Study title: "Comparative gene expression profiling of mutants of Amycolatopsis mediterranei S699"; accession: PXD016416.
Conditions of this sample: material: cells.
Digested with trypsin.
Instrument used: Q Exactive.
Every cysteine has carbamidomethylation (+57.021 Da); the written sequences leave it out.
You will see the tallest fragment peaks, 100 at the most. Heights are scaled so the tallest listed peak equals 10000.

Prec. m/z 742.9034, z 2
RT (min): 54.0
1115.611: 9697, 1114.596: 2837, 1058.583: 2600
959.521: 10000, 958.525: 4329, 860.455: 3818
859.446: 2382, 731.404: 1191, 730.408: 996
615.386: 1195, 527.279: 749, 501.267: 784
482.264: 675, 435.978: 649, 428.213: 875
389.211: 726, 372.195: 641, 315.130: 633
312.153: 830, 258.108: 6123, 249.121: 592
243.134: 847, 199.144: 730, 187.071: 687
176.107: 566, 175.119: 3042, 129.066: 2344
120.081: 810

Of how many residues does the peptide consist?
Residue count: 14.

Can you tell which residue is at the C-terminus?
Arginine, R.

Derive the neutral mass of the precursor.
Multiplying (m/z − 1.00728) by 2 gives a neutral mass of 1483.792 Da.

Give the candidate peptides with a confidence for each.
AGELGVVEDLLVDR
Confidence in the match: almost certain, 99%

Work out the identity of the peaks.
129.066 is b2+ | 175.119 is y1+ | 187.071 is int(GE) | 199.144 is int(VV) | 243.134 is int(EL) | 258.108 is b3+ | 372.195 is y3-NH3+ | 389.211 is y3+ | 428.213 is b5+ | 527.279 is b6+ | 615.386 is y5+ | 730.408 is y6+ | 859.446 is y7+ | 958.525 is y8+ | 1114.596 is y10+

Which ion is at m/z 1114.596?
Identity of m/z 1114.596: y10+ - the last 10 residues (GVVEDLLVDR), charge 1+.

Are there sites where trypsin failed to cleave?
The peptide contains none.

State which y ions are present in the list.
y1, y3, y5, y6, y7, y8 and y10.

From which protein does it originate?
UDP-N-acetylmuramoylalanine--D-glutamate ligase (murD, A0A9R0P231), residues 243 to 256.